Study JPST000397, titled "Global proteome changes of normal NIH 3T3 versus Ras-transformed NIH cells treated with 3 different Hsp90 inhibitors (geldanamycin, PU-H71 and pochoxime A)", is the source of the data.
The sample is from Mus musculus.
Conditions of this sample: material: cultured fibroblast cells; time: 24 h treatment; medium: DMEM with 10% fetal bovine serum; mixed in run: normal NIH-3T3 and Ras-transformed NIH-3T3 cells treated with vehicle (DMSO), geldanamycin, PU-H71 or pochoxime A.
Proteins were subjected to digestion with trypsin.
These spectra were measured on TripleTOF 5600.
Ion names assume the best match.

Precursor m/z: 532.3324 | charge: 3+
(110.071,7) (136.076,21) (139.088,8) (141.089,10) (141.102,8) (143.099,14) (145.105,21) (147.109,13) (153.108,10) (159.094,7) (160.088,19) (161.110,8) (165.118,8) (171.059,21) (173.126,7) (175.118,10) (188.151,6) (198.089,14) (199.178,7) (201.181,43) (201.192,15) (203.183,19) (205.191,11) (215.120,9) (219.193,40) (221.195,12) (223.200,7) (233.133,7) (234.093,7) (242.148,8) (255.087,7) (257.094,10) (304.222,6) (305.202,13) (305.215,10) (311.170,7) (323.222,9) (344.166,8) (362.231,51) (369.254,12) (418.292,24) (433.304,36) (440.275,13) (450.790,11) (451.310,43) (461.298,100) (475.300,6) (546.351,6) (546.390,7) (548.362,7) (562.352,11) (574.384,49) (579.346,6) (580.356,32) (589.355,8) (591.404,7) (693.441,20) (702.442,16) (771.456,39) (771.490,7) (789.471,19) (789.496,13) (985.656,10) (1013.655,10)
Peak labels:
m/z 242.148: internal LQ
m/z 362.231: b1
m/z 433.304: a2
m/z 451.310: y1
m/z 461.298: b2
m/z 546.390: a3
m/z 562.352: y2-H2O
m/z 574.384: b3
m/z 580.356: y2
m/z 693.441: y3
m/z 702.442: b4
m/z 771.456: b5-H2O
m/z 789.471: b5
m/z 789.496: y4-NH3
Peptide: (+304.21)-GVLQSLIEK(+304.21) (99%)
Formula: C58[13C]14H127N17[15N]2O20; Mass error: -10.1 ppm; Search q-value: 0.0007; From protein: Protein strawberry notch homolog 1 (Sbno1, Q689Z5); Taxon: Mus musculus; Precursor neutral mass: 1593.975 Da